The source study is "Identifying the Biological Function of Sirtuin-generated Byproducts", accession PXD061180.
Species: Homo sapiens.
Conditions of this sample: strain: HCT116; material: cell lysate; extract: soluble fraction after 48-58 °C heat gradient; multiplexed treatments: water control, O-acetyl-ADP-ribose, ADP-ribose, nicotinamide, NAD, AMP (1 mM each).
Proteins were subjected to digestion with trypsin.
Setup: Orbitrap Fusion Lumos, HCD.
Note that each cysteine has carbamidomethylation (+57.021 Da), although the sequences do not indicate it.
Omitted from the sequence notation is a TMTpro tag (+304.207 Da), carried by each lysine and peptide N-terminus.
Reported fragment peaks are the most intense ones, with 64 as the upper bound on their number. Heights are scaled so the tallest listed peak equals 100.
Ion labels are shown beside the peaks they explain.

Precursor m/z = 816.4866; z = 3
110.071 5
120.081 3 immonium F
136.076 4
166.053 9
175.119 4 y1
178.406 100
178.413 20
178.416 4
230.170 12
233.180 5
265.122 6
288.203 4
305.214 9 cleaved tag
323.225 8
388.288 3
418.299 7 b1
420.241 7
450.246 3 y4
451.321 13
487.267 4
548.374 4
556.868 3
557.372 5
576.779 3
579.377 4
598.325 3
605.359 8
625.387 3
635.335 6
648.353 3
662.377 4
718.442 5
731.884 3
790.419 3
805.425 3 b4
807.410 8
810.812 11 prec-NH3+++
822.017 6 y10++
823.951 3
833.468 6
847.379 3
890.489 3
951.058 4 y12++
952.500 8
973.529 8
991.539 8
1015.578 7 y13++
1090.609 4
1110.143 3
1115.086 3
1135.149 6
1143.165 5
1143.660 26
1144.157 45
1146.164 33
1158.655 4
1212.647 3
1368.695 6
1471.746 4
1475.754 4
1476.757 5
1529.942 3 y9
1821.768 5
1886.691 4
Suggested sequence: IEEELGSKAKFAGR
ID confidence: probable, 90%
Chemical formula: C91[13C]21H186N22[15N]6O31; Mass error: +0.6 ppm; Cleavages seen: 6 of 13; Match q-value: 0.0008; Protein: Alpha-enolase (ENO1, P06733); Position in protein: 413-426; Species: Homo sapiens; Measured neutral mass: 2446.438 Da; Order not fixed by the main ion series: G6-K10, F11-G13